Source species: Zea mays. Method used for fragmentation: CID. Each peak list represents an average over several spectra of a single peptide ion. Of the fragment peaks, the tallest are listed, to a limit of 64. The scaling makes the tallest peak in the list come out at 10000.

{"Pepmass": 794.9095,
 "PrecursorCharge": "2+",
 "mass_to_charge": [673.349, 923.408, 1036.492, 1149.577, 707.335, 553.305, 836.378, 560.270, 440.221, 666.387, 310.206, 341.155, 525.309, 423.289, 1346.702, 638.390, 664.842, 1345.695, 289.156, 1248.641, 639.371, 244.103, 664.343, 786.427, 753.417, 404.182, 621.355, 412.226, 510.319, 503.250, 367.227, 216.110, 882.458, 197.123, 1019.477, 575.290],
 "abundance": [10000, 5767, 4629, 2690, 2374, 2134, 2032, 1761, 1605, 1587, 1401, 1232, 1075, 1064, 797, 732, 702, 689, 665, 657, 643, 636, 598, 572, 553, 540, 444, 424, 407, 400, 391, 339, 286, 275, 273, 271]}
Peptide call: GWPVILSEFGVDNR (0.99)
Explained intensity: 95%; Cleavages seen: 11 of 13; Order not fixed by the main ion series: G1-W2, N13-R14
Fragment ions: 197.123: PV internal, 216.110: a2, 244.103: b2, 289.156: y2, 310.206: PVI internal, 341.155: b3, 404.182: y3, 412.226: a4, 423.289: PVIL internal, 440.221: b4, 503.250: y4, 510.319: PVILS internal, 525.309: a5, 553.305: b5, 560.270: y5, 575.290: y10++, 638.390: a6, 664.343: y12-H2O++, 664.842: y12-NH3++, 666.387: b6, 673.349: y12++, 707.335: y6, 753.417: b7, 836.378: y7, 882.458: b8, 923.408: y8, 1036.492: y9, 1149.577: y10, 1248.641: y11, 1345.695: y12, 1346.702: y12 M+1